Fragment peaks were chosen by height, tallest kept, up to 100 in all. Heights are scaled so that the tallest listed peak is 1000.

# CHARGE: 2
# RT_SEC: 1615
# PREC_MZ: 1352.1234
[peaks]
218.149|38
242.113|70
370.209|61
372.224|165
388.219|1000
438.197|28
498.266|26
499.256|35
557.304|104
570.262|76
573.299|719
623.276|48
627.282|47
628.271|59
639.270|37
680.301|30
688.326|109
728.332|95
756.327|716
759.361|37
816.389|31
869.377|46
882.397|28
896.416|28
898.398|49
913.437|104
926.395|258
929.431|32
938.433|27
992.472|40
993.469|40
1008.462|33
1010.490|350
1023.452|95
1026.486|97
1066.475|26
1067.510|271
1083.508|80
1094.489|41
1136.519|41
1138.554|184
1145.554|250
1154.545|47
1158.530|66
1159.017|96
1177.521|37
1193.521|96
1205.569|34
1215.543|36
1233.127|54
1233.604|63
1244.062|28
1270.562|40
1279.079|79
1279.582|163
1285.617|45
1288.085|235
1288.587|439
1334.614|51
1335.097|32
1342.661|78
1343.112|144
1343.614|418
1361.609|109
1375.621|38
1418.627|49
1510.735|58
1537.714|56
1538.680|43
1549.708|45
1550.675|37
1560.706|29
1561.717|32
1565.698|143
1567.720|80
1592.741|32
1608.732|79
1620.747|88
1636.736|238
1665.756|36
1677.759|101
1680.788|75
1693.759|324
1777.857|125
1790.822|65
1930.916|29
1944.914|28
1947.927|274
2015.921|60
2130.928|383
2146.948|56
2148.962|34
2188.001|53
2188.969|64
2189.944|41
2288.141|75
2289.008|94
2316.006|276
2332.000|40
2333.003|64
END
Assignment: GAP(+15.99)GDRGEP(+15.99)GPP(+15.99)GPAGFAGPPGADGQP(+15.99)GAK [moderate]
Fragment annotation:
388.22  y4
573.30  y6
756.33  b8
1288.59  y28^2+ isotope
1343.61  p-17^2+
2130.93  b24
1010.49  y11
1693.76  b19
2316.01  b26
1947.93  y22
1067.51  y12
926.40  b10
1145.55  y25^2+
1636.74  b18
1288.09  y28^2+
1138.55  y13
1279.58  y28-17^2+
1343.11  p-18^2+
1565.70  b17
1777.86  y20
688.33  y7
1361.61  b15
913.44  y10
1193.52  b13
1023.45  b11
728.33  a8
1279.08  b29^2+
1608.73  a18
1342.66  y15
570.26  b6
1680.79  y19
242.11  b3
1158.53  b26^2+
1790.82  b20
370.21  y4-18
2015.92  b23
628.27  internal P(+15.99)GDRGE
1510.74  y17
2188.00  b25
1418.63  b16
898.40  a10
627.28  b7
869.38  b9
1285.62  y14
1094.49  b25^2+
1270.56  b29-17^2+
993.47  y11-17
992.47  y11-18
218.15  y2
759.36  y8
1665.76  a19
499.26  y5-17
1008.46  b23^2+
816.39  y9
1930.92  y22-17
896.42  y10-17
1944.91  b22
438.20  internal P(+15.99)GPP(+15.99)G

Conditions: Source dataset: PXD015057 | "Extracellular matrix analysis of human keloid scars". Origin (species): Homo sapiens. Recorded for this sample: material: dermis (de-epithelialized skin); extract: 4 M guanidine hydrochloride (integral ECM fraction). Digestion enzyme: trypsin. Measurements were performed with Q Exactive as the instrument.